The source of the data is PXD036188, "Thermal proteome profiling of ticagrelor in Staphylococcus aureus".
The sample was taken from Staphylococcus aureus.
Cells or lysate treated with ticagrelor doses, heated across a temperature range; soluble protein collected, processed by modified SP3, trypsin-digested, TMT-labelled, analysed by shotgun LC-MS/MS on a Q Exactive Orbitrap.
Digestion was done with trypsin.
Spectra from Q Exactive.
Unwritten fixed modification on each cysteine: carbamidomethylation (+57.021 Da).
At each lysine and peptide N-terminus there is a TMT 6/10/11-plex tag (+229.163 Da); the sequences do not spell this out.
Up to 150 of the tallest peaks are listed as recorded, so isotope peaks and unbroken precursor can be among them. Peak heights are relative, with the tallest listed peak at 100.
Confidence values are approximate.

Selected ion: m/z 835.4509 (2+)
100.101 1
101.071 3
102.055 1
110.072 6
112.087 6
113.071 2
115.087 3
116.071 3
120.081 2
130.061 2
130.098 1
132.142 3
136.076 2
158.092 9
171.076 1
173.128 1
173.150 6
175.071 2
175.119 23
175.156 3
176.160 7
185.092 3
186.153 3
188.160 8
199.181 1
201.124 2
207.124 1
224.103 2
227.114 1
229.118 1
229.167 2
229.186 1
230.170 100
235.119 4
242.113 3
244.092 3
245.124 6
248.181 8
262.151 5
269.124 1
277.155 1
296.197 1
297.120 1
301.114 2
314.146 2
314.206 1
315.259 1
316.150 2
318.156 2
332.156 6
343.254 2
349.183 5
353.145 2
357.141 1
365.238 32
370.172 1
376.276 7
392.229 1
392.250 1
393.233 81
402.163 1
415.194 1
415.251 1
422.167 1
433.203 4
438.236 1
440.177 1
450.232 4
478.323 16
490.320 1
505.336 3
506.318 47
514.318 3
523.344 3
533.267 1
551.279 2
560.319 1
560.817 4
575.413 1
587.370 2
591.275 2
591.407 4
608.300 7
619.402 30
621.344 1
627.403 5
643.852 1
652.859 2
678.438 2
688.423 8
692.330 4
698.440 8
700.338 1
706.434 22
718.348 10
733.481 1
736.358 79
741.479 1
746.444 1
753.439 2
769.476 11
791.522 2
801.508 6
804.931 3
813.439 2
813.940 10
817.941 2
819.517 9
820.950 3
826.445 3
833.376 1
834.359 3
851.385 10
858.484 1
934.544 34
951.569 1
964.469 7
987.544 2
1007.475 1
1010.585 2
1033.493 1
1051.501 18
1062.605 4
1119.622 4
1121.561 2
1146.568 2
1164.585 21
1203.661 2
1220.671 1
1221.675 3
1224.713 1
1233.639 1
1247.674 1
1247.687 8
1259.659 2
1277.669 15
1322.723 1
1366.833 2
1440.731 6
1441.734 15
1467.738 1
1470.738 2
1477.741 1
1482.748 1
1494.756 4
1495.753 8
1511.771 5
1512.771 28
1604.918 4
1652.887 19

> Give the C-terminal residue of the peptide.
Arginine, symbol R.

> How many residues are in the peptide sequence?
Peptide length = 13 residues.

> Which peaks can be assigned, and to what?
- tag ion, 230.170
- b1+, 393.233
- y7+, 736.358
- b2+, 506.318
- b6+, 934.544
- a1+, 365.238
- b3+, 619.402
- y1+, 175.119
- b4+, 706.434
- y11+, 1164.585
- y10+, 1051.501
- a2+, 478.323
- y12+, 1277.669
- y8+, 851.385
- y7-H2O+, 718.348
- b5+, 819.517
- y1-NH3+, 158.092
- b4-H2O+, 688.423
- y6+, 608.300
- y9+, 964.469
- y2-NH3+, 245.124
- y3-NH3+, 332.156
- immonium R-NH3, 112.087
- b5-H2O+, 801.508
- y3+, 349.183
- y2+, 262.151
- b8+, 1119.622
- y4+, 450.232
- b7+, 1062.605
- a3+, 591.407
- y4-NH3+, 433.203
- DQ internal, 244.092
- prec-H2O++, 826.445
- immonium Q, 101.071
- immonium Y, 136.076
- SID internal, 316.150
- LS internal, 201.124
- y6-NH3+, 591.275
- y11-H2O+, 1146.568
- y5+, 551.279
- SS internal, 175.071
- a5+, 791.522
- y12-H2O+, 1259.659
- DQG internal, 301.114
- a4+, 678.438
- ILS-H2O internal, 296.197
- y10-H2O+, 1033.493
- ID internal, 229.118
- LS-CO internal, 173.128
- b9+, 1220.671
- ILS internal, 314.206
- y5-H2O+, 533.267
- DQGT internal, 402.163
- y8-H2O+, 833.376

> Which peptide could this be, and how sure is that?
{"YILSIDQGTTSSR": "very high, 99%"}

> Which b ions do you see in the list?
b1, b2, b3, b4, b5, b6, b7, b8 and b9.

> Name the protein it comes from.
Glycerol kinase (glpK, P63741), residues 4 to 16.